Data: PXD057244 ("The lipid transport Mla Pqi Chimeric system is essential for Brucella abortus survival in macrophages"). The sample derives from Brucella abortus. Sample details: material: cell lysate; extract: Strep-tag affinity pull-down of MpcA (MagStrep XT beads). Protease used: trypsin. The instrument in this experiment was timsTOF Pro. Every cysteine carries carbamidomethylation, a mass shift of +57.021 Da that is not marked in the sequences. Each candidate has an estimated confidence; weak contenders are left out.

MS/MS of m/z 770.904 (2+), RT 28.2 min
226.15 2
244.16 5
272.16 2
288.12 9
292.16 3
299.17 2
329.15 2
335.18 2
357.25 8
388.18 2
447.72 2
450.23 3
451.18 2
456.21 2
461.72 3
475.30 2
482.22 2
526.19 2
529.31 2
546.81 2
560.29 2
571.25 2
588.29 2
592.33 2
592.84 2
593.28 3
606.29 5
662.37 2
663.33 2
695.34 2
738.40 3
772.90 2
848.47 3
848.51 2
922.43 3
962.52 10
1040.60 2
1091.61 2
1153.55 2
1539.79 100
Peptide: TDAYKN[Deamidated]EVYVLPK, 70%
Observed mass: 1539.793 Da
Peak annotations: 244.16 = y2, 357.25 = y3, 962.52 = y8, 288.12 = b3, 451.18 = b4, 922.43 = b8, 461.72 = b8^2, 226.15 = y2-H2O